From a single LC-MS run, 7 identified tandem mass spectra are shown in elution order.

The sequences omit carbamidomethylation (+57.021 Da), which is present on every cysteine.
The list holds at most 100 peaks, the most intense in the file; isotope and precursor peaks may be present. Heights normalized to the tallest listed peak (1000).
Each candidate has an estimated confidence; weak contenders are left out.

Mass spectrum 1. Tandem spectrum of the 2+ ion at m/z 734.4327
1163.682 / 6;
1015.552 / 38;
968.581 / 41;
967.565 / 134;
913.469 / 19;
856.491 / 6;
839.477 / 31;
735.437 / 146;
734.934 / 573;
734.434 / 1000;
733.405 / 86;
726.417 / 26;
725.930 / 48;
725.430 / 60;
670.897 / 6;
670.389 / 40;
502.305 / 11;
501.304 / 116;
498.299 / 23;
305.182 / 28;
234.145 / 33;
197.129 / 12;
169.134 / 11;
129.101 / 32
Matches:
1. IRIDNQVKPVASK	highly likely
Modified residues: none
Share of listed intensity explained: 90%
Backbone bonds with an ion: 5 of 12
Observed mass: 1466.851 Da
Assigned peaks: 234.15: y2 | 305.18: y3 | 501.30: y5 | 498.30: b4 | 839.48: b7 | 967.57: b8 | 1163.68: b10 | 129.10: y1-H2O | 725.43: p-H2O 2+ | 734.43: p 2+ | 169.13: internal-PV-CO | 197.13: internal-PV | 502.31: y5 iso1 | 725.93: p-H2O 2+ iso1 | 734.93: p 2+ iso1 | 735.44: p 2+ iso2

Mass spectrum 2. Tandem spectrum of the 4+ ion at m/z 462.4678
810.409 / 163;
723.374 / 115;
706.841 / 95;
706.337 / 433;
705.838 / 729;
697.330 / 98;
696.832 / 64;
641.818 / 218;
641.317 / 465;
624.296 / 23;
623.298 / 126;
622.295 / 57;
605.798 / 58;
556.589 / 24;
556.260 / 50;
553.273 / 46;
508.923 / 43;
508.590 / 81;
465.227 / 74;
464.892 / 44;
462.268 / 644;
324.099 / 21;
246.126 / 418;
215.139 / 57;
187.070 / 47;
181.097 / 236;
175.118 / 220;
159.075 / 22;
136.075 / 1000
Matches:
1. YCIEAQERHEQLDR	highly likely
Modified residues: only the fixed ones
Share of listed intensity explained: 62%
Backbone bonds with an ion: 5 of 13
Observed mass: 1845.842 Da
Assigned peaks: 175.12: y1 | 605.80: y9 2+ | 641.32: y10 2+ | 705.84: y11 2+ | 508.59: y12 3+ | 324.10: b2 | 696.83: y11-H2O 2+ | 697.33: y11-NH3 2+ | 136.08: Imm-Y | 508.92: y12 3+ iso1 | 641.82: y10 2+ iso1 | 706.34: y11 2+ iso1 | 706.84: y11 2+ iso2

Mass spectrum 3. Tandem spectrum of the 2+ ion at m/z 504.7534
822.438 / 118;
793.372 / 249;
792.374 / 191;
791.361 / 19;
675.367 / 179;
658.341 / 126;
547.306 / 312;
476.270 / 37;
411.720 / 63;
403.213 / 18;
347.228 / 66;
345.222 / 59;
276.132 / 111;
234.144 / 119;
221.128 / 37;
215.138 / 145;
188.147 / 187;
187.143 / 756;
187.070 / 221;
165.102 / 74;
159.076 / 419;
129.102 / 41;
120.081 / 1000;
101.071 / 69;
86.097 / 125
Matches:
1. DAFQAELSK	almost certain
Modified residues: none
Share of listed intensity explained: 63%
Backbone bonds with an ion: 6 of 8
Observed mass: 1007.492 Da
Assigned peaks: 234.14: y2 | 347.23: y3 | 476.27: y4 | 547.31: y5 | 675.37: y6 | 822.44: y7 | 411.72: y7 2+ | 187.07: b2 | 129.10: y1-H2O | 658.34: y6-NH3 | 159.08: a2 | 276.13: internal-FQ | 86.10: Imm-L/I | 101.07: Imm-Q | 120.08: Imm-F

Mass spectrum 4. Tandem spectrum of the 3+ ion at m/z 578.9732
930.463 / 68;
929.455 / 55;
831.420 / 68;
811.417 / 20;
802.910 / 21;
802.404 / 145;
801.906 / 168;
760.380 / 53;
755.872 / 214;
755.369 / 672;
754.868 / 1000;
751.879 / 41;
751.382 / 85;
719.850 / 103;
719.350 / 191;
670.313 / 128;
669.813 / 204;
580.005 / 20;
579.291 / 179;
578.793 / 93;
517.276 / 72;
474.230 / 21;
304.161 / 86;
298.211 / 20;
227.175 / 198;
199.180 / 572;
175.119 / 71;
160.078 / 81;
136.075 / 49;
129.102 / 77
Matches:
1. LIAVYVEQRTEEER	almost certain
Modified residues: none
Share of listed intensity explained: 74%
Backbone bonds with an ion: 7 of 13
Observed mass: 1733.898 Da
Assigned peaks: 175.12: y1 | 304.16: y2 | 474.23: y7 2+ | 669.81: y10 2+ | 719.35: y11 2+ | 754.87: y12 2+ | 811.42: y13 2+ | 227.18: b2 | 298.21: b3 | 199.18: a2 | 136.08: Imm-Y | 670.31: y10 2+ iso1 | 719.85: y11 2+ iso1 | 755.37: y12 2+ iso1 | 755.87: y12 2+ iso2

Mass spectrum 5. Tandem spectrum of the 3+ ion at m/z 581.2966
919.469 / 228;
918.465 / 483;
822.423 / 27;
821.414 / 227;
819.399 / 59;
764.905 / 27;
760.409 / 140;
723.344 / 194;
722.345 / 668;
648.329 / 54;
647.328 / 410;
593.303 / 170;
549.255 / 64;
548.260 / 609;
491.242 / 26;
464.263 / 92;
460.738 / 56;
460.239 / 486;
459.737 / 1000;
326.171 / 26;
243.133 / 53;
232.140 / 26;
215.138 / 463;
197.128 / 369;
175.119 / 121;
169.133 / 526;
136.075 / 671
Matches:
1. LQSAGYQAYLVGGCVR	highly likely
Modified residues: only the fixed ones
Share of listed intensity explained: 29%
Backbone bonds with an ion: 6 of 15
Observed mass: 1740.868 Da
Assigned peaks: 175.12: y1 | 491.24: y4 | 548.26: y5 | 647.33: y6 | 760.41: y7 | 819.40: b8 | 136.08: Imm-Y | 648.33: y6 iso1

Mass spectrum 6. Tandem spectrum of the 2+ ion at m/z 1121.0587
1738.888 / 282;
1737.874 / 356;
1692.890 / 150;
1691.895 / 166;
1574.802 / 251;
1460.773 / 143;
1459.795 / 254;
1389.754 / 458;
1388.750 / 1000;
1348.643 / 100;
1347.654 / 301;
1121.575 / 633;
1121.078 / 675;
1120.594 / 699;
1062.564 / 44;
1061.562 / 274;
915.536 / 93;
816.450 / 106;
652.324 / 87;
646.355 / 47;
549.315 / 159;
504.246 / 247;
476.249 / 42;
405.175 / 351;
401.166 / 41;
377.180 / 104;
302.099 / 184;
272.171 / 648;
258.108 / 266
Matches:
1. ADAFVYDAPYNVVAVDKAGAGK	highly likely
Modified residues: none
Share of listed intensity explained: 47%
Backbone bonds with an ion: 9 of 21
Observed mass: 2240.103 Da
Assigned peaks: 646.36: y7 | 816.45: y9 | 915.54: y10 | 1388.75: y14 | 1459.80: y15 | 1574.80: y16 | 1737.87: y17 | 258.11: b3 | 405.18: b4 | 504.25: b5 | 377.18: a4 | 476.25: a5 | 1389.75: y14 iso1 | 1738.89: y17 iso1

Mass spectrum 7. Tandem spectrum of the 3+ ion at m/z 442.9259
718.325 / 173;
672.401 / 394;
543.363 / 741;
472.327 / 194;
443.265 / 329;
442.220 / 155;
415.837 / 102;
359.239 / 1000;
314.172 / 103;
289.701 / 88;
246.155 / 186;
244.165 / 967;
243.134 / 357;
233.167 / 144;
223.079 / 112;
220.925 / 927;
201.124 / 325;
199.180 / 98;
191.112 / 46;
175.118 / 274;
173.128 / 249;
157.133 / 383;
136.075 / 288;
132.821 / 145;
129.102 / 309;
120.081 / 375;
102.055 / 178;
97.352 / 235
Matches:
1. LELEAVEALLAR	almost certain
Modified residues: none
Share of listed intensity explained: 39%
Backbone bonds with an ion: 7 of 11
Observed mass: 1325.756 Da
Assigned peaks: 175.12: y1 | 246.16: y2 | 359.24: y3 | 472.33: y4 | 543.36: y5 | 672.40: y6 | 243.13: b2 | 314.17: internal-LEA | 102.06: Imm-E

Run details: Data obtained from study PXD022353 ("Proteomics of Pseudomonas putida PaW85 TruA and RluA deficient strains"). The analysed material came from Pseudomonas putida KT2440. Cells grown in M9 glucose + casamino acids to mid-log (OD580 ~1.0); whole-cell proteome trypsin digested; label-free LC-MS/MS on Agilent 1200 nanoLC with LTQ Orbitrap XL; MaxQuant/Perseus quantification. Experimental condition: strain: PaW85 (KT2440 isogenic); material: whole cells; genotype: rluA deletion; medium: M9 glucose + casamino acids; time: mid-log phase. The enzyme used for digestion was trypsin. Acquisition instrument: LTQ Orbitrap XL.